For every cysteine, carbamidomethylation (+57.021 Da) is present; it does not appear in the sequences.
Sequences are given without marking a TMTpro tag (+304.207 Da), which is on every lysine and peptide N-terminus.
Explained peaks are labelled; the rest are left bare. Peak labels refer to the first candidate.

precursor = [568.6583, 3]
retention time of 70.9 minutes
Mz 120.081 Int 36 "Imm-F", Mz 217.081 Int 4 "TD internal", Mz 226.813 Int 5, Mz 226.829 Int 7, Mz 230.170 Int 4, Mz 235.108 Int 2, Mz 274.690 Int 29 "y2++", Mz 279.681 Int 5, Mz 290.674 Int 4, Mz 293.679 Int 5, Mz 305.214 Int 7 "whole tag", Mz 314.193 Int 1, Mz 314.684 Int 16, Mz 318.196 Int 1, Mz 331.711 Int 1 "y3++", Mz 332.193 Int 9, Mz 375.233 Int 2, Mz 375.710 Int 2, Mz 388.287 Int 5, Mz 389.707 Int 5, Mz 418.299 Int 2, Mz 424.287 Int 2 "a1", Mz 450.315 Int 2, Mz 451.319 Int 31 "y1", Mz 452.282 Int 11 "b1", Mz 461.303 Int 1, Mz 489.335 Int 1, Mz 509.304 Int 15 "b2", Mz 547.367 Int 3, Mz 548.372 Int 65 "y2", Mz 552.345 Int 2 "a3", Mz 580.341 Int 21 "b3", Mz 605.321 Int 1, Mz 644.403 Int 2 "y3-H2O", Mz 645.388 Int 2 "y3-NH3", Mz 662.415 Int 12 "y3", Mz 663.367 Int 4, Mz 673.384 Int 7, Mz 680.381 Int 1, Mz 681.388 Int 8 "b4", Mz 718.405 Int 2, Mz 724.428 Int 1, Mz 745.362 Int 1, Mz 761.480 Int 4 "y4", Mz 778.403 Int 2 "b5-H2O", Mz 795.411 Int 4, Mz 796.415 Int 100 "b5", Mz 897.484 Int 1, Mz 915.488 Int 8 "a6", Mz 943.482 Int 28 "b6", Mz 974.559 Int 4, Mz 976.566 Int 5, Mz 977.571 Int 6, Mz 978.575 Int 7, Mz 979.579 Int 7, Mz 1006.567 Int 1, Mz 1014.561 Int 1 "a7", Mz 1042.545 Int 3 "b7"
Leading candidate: FGATDFVNPK, probability 0.99
Mods: only the fixed ones
Molecular formula: C67[13C]14H124N14[15N]4O21
Theoretical neutral mass: 1702.9540 Da
Precursor mass error: -0.5 ppm
Explained intensity: 75%
Backbone bonds with an ion: 9 of 9
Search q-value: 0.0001
Protein: S-(hydroxymethyl)glutathione dehydrogenase (adhC, Q6MPF7)
Protein positions: 230-239
Precursor neutral mass: 1702.953 Da
Order not fixed by the main ion series: none

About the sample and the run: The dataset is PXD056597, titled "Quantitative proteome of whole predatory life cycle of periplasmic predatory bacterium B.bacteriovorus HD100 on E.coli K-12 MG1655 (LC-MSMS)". The sample analysed here came from Bdellovibrio bacteriovorus HD100. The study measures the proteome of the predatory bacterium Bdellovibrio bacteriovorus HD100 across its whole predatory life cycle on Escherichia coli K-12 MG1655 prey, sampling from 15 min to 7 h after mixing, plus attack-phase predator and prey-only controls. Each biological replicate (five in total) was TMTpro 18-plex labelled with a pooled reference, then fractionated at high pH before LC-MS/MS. The sample: strain: HD100 and K-12 MG1655; material: cell pellet; genotype: wild type; medium: Ca/HEPES buffer. Protein digestion was performed with trypsin. The instrument in this experiment was Orbitrap Fusion Lumos.